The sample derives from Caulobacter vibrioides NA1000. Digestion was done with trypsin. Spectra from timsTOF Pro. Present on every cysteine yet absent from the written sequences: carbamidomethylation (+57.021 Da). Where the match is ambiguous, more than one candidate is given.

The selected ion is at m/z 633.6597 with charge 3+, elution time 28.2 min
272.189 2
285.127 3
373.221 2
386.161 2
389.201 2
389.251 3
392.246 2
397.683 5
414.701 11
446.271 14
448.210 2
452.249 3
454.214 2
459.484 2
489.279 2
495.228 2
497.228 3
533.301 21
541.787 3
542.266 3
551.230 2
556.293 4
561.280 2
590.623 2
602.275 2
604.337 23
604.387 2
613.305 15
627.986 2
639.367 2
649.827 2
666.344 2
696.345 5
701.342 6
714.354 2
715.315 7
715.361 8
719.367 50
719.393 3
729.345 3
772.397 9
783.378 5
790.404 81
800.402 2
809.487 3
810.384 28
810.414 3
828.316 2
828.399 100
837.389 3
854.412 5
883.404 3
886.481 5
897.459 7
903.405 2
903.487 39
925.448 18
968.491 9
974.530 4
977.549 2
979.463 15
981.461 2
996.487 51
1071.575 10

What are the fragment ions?
mz,ion
389.251,y3
446.271,y4
533.301,y5
604.337,y6
719.367,y7
790.404,y8
903.487,y9
452.249,y9++
974.530,y10
1071.575,y11
542.266,b5
613.305,b6
714.354,b7
828.399,b8
414.701,b8++
925.448,b9
996.487,b10
772.397,y8-H2O
696.345,b7-H2O
810.384,b8-H2O
979.463,b10-NH3
854.412,b18-NH3++
800.402,a8
897.459,a9
968.491,a10
627.986,precursor-NH3+++

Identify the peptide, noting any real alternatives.
IGYHAATNPAIADASGLTR
Probability: 99%

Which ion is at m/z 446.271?
The ion at m/z 446.271 is y4, corresponding to the last 4 residues (GLTR), charge 1+.

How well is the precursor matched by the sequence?
Against the calculated m/z of 633.6622, the error is -3.9 ppm.

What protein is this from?
AcrR-family transcriptional regulator (CCNA_03453, A0A0H3CD48), residues 31 to 49.